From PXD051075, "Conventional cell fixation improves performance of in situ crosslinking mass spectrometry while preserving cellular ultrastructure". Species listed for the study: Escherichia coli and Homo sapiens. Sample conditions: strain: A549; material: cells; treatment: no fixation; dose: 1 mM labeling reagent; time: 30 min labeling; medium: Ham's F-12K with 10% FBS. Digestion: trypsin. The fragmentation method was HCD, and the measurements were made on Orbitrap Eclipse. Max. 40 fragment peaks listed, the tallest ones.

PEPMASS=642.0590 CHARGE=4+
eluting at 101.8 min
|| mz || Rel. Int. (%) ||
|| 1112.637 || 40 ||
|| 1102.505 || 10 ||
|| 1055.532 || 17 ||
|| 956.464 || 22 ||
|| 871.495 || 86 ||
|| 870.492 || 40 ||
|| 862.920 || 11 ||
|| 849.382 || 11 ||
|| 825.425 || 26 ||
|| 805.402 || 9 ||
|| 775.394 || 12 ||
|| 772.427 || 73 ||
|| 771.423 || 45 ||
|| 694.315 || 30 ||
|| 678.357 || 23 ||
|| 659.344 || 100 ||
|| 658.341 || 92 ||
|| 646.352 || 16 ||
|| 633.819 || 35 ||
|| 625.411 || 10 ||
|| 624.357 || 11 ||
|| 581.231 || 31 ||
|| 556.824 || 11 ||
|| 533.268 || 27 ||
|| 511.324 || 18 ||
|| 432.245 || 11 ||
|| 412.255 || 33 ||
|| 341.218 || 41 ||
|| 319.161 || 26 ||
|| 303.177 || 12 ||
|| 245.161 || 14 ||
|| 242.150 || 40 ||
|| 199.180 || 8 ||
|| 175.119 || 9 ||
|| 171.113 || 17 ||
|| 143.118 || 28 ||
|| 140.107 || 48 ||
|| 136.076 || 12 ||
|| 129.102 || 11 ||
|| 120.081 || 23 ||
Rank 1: HQEGEIFDTEK(prop)EKYEITEQR
Match probability: 0.20
Close rivals: HQEGEIFDTEKEK(prop)YEITEQR (prob. 0.15); something else (prob. 0.65)
Fragment assignments for the first candidate: b5 (581.231); b6 (694.315); y4 (533.268); imm. F (120.081); y5 (646.352); imm. Y (136.076); y6 (775.394); y2 (303.177); y13^2 (862.920); y12^2 (805.402); y1 (175.119)